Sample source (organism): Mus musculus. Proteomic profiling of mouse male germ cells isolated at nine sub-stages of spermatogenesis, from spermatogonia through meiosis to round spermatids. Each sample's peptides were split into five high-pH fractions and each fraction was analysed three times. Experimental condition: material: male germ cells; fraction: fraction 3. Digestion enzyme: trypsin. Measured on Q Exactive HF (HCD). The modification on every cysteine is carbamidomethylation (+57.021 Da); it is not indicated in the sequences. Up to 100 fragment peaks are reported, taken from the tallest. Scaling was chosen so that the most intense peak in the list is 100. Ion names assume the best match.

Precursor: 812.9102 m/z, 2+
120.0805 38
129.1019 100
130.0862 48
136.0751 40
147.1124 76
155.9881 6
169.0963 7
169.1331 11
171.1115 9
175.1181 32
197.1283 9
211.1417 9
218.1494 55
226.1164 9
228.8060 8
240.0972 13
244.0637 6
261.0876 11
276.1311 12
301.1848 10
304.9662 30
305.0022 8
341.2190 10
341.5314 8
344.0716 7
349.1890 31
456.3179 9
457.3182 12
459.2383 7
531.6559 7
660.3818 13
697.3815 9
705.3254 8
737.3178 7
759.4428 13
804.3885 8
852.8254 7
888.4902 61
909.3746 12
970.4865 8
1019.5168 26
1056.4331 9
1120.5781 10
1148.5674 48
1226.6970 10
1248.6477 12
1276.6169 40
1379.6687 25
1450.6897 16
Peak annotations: 147.1124 (y1 +K); 218.1494 (y2 +A); 349.1890 (y3 +M); 737.3178 (y6 +MEQ); 660.3818 (b5); 759.4428 (b6 +V); 888.4902 (b7 +E); 1019.5168 (b8 +M); 1148.5674 (b9 +E); 1276.6169 (b10 +Q); 129.1019 (y1-H2O); 130.0862 (y1-NH3); 459.2383 (y4-H2O); 1450.6897 (y12-H2O); 1120.5781 (a9); 804.3885 (p-NH3++); 261.0876 (internal-EM); 136.0751 (Y immonium)
Peptide: RLLYNVEMEQMAK
Estimated confidence: 99%
Mods: none
Chemical formula: C70H117N19O21S2
Mass error: -3.3 ppm
Intensity explained: 62%
Bonds covered: 8 of 12
From protein: Brefeldin A-inhibited guanine nucleotide-exchange protein 2 (Arfgef2, A2A5R2)
Residues: 860-872
Organism: Mus musculus
Observed mass: 1623.806 Da
Stretches of unproven order: R1-N5